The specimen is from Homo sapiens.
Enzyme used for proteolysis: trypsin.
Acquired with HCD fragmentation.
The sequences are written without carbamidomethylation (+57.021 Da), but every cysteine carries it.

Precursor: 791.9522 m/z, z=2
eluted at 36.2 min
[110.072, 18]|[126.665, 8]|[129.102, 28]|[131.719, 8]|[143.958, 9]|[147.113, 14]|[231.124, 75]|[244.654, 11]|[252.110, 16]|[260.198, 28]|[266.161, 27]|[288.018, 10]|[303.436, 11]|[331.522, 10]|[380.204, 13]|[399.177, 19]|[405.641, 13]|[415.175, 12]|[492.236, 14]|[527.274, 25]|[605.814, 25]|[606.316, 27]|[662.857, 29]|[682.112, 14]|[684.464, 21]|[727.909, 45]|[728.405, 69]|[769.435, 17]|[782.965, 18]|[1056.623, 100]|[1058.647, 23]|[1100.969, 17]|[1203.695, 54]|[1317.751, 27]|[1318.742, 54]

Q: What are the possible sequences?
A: KHNFPTSSPTLLIK
Confidence: 99%
Competing matches: none

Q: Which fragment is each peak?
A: {"y10": 1056.623, "y13++ iso1": 728.405, "y11": 1203.695, "y13++": 727.909, "y2": 260.198, "y1-H2O": 129.102, "b5-H2O": 606.316, "b2": 266.161, "y12": 1317.751, "b11++": 605.814, "b4": 527.274, "y6": 684.464, "int(HNF)": 399.177, "Imm-H": 110.072, "int(HN)": 252.110, "y1": 147.113, "b3": 380.204}

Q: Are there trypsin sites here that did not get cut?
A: Uncut after K1; total 1.

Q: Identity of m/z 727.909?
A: The peak at m/z 727.909 belongs to y13++, i.e. the last 13 residues (HNFPTSSPTLLIK), charge 2+.

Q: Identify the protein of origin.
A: U2 small nuclear ribonucleoprotein auxiliary factor 35 kDa subunit-related protein 1 (ZRSR2P1, Q15695), residues 195 to 208; number of other genes with the same peptide: 1.